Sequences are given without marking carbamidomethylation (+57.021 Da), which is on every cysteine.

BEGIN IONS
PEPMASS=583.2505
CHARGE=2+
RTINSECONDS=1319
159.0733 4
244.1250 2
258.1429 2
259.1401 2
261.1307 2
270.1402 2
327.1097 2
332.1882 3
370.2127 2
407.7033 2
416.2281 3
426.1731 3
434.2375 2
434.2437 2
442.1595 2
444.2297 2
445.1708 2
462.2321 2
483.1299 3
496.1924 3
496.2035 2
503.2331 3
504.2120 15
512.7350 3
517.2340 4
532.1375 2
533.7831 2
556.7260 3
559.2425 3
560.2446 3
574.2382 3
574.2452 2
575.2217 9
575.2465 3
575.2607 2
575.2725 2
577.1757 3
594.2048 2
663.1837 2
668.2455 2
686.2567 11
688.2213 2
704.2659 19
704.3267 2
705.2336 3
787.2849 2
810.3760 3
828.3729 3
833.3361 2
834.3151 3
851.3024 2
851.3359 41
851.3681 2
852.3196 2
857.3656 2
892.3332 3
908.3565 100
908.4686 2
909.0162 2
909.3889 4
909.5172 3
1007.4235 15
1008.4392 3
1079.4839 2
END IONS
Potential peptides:
1. SAVGFEY[+79.9663]QGK, probability 0.99
Elemental formula: C49H73N12O19P | Calculated monoisotopic mass: 1164.4853 Da | Precursor error: +1.0 ppm | Bonds covered: 6 of 9 | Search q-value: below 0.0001 | Protein: Src substrate cortactin (CTTN, Q14247) | Organism: Homo sapiens | Neutral mass: 1164.486 Da | Residues the ladder does not order: S1-A2, Q8-K10
Peak identities: y3 (332.1882), y4 (575.2217), y5 (704.2659), y6 (851.3359), y6(2+) (426.1731), y7 (908.3565), y8 (1007.4235), y8(2+) (504.2120), b2 (159.0733), b3 (258.1429), b5 (462.2321), b7 (834.3151), y5-18 (686.2567), y6-18 (833.3361), b5-18 (444.2297), a5 (434.2375), p-18(2+) (574.2452)

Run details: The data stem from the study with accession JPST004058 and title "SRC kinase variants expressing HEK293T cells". The sample originates from Homo sapiens. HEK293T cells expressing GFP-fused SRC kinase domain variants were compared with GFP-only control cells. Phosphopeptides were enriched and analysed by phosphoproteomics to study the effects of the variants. Sample details: strain: HEK293T; material: cell lysate; extract: TiO2 phosphopeptide enrichment. Proteins were digested with trypsin.